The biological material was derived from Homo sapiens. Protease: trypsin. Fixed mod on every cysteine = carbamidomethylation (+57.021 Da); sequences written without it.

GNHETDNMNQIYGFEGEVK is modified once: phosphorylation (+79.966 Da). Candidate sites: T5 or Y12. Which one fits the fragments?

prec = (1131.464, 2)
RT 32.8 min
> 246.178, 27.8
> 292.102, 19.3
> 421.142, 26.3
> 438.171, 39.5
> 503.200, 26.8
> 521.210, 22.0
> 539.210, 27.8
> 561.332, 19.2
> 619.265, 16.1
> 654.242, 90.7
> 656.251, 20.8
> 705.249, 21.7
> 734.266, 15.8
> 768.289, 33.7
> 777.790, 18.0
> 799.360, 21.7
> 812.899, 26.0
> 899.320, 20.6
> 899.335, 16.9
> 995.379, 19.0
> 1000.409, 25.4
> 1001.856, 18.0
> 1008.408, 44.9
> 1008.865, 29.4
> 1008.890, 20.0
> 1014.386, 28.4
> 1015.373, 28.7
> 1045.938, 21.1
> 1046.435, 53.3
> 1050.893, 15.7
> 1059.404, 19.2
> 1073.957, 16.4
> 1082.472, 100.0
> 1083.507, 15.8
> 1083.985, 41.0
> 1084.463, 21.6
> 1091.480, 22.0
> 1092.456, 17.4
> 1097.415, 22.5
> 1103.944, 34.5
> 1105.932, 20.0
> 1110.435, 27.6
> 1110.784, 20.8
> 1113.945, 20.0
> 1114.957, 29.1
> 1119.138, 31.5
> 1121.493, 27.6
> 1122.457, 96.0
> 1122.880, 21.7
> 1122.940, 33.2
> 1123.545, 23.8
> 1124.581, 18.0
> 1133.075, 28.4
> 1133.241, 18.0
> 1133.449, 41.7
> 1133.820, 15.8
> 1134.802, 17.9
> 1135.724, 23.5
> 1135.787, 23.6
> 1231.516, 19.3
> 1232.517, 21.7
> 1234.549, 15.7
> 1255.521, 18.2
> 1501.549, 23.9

ion(s): b6 at 654.242, b7 at 768.289 and y8 at 1008.408 | fits: Y12 | does not fit: T5. With the modification at Y12, the peptide reads GNHETDNMNQIY(ph)GFEGEVK.

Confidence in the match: 0.99
Labelled peaks:
246.178  y2
292.102  b3-NH3
421.142  b4-NH3
438.171  b4
521.210  b5-H2O
539.210  b5
654.242  b6
768.289  b7
777.790  b13(2+)
899.335  b8
995.379  b9-H2O
1008.408  y8
1008.865  b17(2+)
1045.938  y17(2+)
1082.472  p-H3PO4(2+)
1121.493  y9
1122.457  p-H2O(2+)
1122.940  p-NH3(2+)
1231.516  y10-H2O
1232.517  y10-NH3